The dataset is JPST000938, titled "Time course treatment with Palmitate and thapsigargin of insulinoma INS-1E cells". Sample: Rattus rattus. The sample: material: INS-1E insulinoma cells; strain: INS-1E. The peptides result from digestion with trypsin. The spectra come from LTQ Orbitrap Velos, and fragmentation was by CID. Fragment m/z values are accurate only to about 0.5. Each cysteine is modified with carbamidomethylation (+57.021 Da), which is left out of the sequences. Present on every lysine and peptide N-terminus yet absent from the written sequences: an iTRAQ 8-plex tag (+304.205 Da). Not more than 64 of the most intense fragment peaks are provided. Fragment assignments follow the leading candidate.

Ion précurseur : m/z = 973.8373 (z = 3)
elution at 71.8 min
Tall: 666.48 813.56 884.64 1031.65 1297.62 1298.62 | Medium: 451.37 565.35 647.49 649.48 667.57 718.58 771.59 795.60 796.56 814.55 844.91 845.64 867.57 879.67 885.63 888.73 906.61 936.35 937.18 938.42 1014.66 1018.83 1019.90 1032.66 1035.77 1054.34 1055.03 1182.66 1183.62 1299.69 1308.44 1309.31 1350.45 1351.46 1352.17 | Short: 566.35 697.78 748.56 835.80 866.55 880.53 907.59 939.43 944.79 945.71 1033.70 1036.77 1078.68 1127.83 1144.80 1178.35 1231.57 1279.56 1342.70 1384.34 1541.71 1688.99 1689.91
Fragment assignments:
* 451.37 = y1+ +K
* 565.35 = y2+ +N
* 666.48 = y3+ +T
* 813.56 = y4+ +F
* 884.64 = y5+ +A
* 1031.65 = y6+ +F
* 1144.80 = y7+ +L
* 1231.57 = y8+ +S
* 647.49 = b3+ +QDV
* 748.56 = b4+ +T
* 906.61 = b6+ +SA
* 1035.77 = b7+ +E
* 1182.66 = b8+ +F
* 1297.62 = b9+ +D
* 697.78 = b10++ +P
* 1541.71 = b11+ +F
* 771.59 = b11++
* 1688.99 = b12+ +F
* 844.91 = b12++
* 888.73 = b13++ +S
* 1018.83 = b15++ +LF
* 1054.34 = b16++ +A
* 1127.83 = b17++ +F
* 795.60 = y4-H2O+
* 866.55 = y5-H2O+
* 867.57 = y5-NH3+
* 1014.66 = y6-NH3+
* 879.67 = b13-H2O++
* 936.35 = b14-H2O++
* 649.48 = y3-NH3+ or b9++
* 566.35 = y2+ isotope
* 667.57 = y3+ isotope
* 814.55 = y4+ isotope
* 885.63 = y5+ isotope
* 907.59 = b6+ isotope
* 1032.66 = y6+ isotope
* 1036.77 = b7+ isotope
* 1183.62 = b8+ isotope
* 1298.62 = b9+ isotope
* 1689.91 = b12+ isotope
ID: QDVTSAEFDPFFSLFAFTNK (99%)
Mods: only the fixed ones | Chemical formula: C123[13C]14H199N29[15N]2O39 | Error: -1.8 ppm | Matched intensity: 72% | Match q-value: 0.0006 | Protein match: Elongator complex protein 2 (Elp2, Q496Z0) | Residues: 642-661 | Neutral mass: 2918.490 Da | Stretches of unproven order: Q1-V3, S5-A6